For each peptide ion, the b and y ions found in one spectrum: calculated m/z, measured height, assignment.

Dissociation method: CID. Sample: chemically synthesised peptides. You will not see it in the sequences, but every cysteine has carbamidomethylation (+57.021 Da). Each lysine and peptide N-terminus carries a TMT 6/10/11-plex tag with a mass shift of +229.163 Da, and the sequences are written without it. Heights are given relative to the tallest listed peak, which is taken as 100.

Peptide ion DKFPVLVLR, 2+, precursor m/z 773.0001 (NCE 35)
* 345.197 -> 5 <b(1)>;
* 473.792 -> 1 <b(4)^2+>;
* 500.355 -> 1 <y(4)>;
* 523.326 -> 6 <b(5)^2+>;
* 579.868 -> 14 <b(6)^2+>;
* 600.905 -> 100 <y(8)^2+>;
* 629.402 -> 30 <b(7)^2+>;
* 685.944 -> 11 <b(8)^2+>;
* 696.477 -> 13 <y(6)>;
* 702.455 -> 5 <b(2)>;
* 843.545 -> 4 <y(7)>;
* 849.523 -> 6 <b(3)>;
* 1045.645 -> 4 <b(5)>;
* 1158.729 -> 3 <b(6)>;
* 1200.803 -> 6 <y(8)>;
* 1257.797 -> 6 <b(7)>;
* 1370.881 -> 10 <b(8)>

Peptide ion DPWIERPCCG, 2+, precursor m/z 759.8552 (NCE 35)
* 345.197 -> 55 <b(1)>;
* 396.101 -> 1 <y(3)>;
* 493.153 -> 9 <y(4)>;
* 513.782 -> 6 <b(6)^2+>;
* 587.760 -> 2 <y(9)^2+>;
* 628.329 -> 8 <b(3)>;
* 642.324 -> 2 <b(8)^2+>;
* 649.254 -> 15 <y(5)>;
* 722.339 -> 10 <b(9)^2+>;
* 741.413 -> 14 <b(4)>;
* 778.297 -> 7 <y(6)>;
* 870.456 -> 13 <b(5)>;
* 891.381 -> 6 <y(7)>;
* 1026.557 -> 5 <b(6)>;
* 1077.460 -> 3 <y(8)>;
* 1174.513 -> 100 <y(9)>

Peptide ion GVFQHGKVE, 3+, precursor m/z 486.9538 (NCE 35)
* 386.260 -> 12 <b(2)>;
* 399.727 -> 62 <b(5)^2+>;
* 428.237 -> 63 <b(6)^2+>;
* 533.328 -> 14 <b(3)>;
* 604.387 -> 9 <y(3)>;
* 606.866 -> 2 <b(7)^2+>;
* 661.408 -> 100 <y(4)>;
* 798.467 -> 9 <y(5)>

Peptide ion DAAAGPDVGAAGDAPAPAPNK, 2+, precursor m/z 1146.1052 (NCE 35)
* 345.197 -> 7 <b(1)>;
* 376.276 -> 5 <y(1)>;
* 416.234 -> 7 <b(2)>;
* 487.271 -> 14 <b(3)>;
* 490.319 -> 2 <y(2)>;
* 558.308 -> 17 <b(4)>;
* 587.371 -> 55 <y(3)>;
* 615.330 -> 12 <b(5)>;
* 658.409 -> 4 <y(4)>;
* 683.370 -> 1 <y(13)^2+>;
* 755.461 -> 71 <y(5)>;
* 826.498 -> 9 <y(6)>;
* 827.410 -> 63 <b(7)>;
* 838.944 -> 1 <y(16)^2+>;
* 902.973 -> 2 <y(18)^2+>;
* 923.551 -> 47 <y(7)>;
* 926.478 -> 28 <b(8)>;
* 938.492 -> 1 <y(19)^2+>;
* 974.010 -> 2 <y(20)^2+>;
* 983.500 -> 8 <b(9)>;
* 994.588 -> 100 <y(8)>;
* 1054.537 -> 15 <b(10)>;
* 1109.615 -> 5 <y(9)>;
* 1125.574 -> 16 <b(11)>;
* 1166.637 -> 12 <y(10)>;
* 1182.595 -> 6 <b(12)>;
* 1237.674 -> 14 <y(11)>;
* 1297.622 -> 96 <b(13)>;
* 1308.711 -> 6 <y(12)>;
* 1365.732 -> 23 <y(13)>;
* 1368.659 -> 39 <b(14)>;
* 1464.801 -> 35 <y(14)>;
* 1465.712 -> 19 <b(15)>;
* 1536.749 -> 39 <b(16)>;
* 1633.802 -> 1 <b(17)>;
* 1676.880 -> 11 <y(16)>;
* 1704.839 -> 25 <b(18)>;
* 1733.902 -> 12 <y(17)>;
* 1804.939 -> 6 <y(18)>;
* 1875.976 -> 2 <y(19)>;
* 1915.935 -> 4 <b(20)>;
* 1947.013 -> 7 <y(20)>

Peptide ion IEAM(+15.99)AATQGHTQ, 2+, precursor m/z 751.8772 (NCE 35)
* 248.124 -> 3 <y(2)>;
* 343.254 -> 5 <b(1)>;
* 385.183 -> 5 <y(3)>;
* 407.196 -> 3 <y(8)^2+>;
* 442.204 -> 6 <y(4)>;
* 472.297 -> 9 <b(2)>;
* 543.334 -> 5 <b(3)>;
* 570.263 -> 4 <y(5)>;
* 628.319 -> 54 <b(10)^2+>;
* 671.311 -> 11 <y(6)>;
* 678.843 -> 100 <b(11)^2+>;
* 690.369 -> 7 <b(4)>;
* 761.406 -> 5 <b(5)>;
* 813.385 -> 3 <y(8)>;
* 832.444 -> 18 <b(6)>;
* 933.491 -> 14 <b(7)>;
* 960.420 -> 2 <y(9)>;
* 1031.458 -> 5 <y(10)>;
* 1061.550 -> 19 <b(8)>;
* 1118.571 -> 24 <b(9)>;
* 1160.500 -> 5 <y(11)>;
* 1255.630 -> 6 <b(10)>

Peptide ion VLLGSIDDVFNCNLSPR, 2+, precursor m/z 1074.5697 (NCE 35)
* 329.239 -> 21 <b(1)>;
* 359.204 -> 4 <y(3)>;
* 442.323 -> 49 <b(2)>;
* 472.288 -> 3 <y(4)>;
* 555.407 -> 47 <b(3)>;
* 586.331 -> 5 <y(5)>;
* 611.288 -> 2 <y(10)^2+>;
* 612.428 -> 22 <b(4)>;
* 699.460 -> 27 <b(5)>;
* 746.361 -> 11 <y(6)>;
* 812.544 -> 15 <b(6)>;
* 860.404 -> 16 <y(7)>;
* 910.454 -> 2 <y(16)^2+>;
* 927.571 -> 73 <b(7)>;
* 1007.473 -> 32 <y(8)>;
* 1042.598 -> 99 <b(8)>;
* 1106.541 -> 100 <y(9)>;
* 1141.667 -> 27 <b(9)>;
* 1221.568 -> 89 <y(10)>;
* 1288.735 -> 17 <b(10)>;
* 1336.595 -> 48 <y(11)>;
* 1402.778 -> 10 <b(11)>;
* 1449.679 -> 21 <y(12)>;
* 1536.711 -> 24 <y(13)>;
* 1562.809 -> 4 <b(12)>;
* 1593.733 -> 95 <y(14)>;
* 1676.852 -> 5 <b(13)>;
* 1706.817 -> 43 <y(15)>;
* 1789.936 -> 13 <b(14)>;
* 1819.901 -> 41 <y(16)>;
* 1876.968 -> 8 <b(15)>;
* 1974.020 -> 3 <b(16)>

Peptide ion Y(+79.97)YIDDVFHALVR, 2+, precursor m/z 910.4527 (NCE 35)
* 274.187 -> 2 <y(2)>;
* 371.722 -> 1 <y(6)^2+>;
* 387.271 -> 5 <y(3)>;
* 458.309 -> 12 <y(4)>;
* 473.200 -> 16 <b(1)>;
* 478.769 -> 1 <y(8)^2+>;
* 592.825 -> 3 <y(10)^2+>;
* 595.367 -> 22 <y(5)>;
* 636.263 -> 22 <b(2)>;
* 674.356 -> 4 <y(11)^2+>;
* 681.802 -> 9 <b(8)^2+>;
* 717.321 -> 34 <b(9)^2+>;
* 742.436 -> 22 <y(6)>;
* 749.347 -> 17 <b(3)>;
* 773.863 -> 27 <b(10)^2+>;
* 823.397 -> 18 <b(11)^2+>;
* 841.504 -> 100 <y(7)>;
* 864.374 -> 92 <b(4)>;
* 956.531 -> 60 <y(8)>;
* 979.401 -> 84 <b(5)>;
* 1071.558 -> 17 <y(9)>;
* 1078.470 -> 18 <b(6)>;
* 1184.642 -> 9 <y(10)>;
* 1225.538 -> 18 <b(7)>;
* 1347.706 -> 12 <y(11)>;
* 1362.597 -> 7 <b(8)>;
* 1433.634 -> 6 <b(9)>;
* 1546.718 -> 4 <b(10)>;
* 1645.786 -> 17 <b(11)>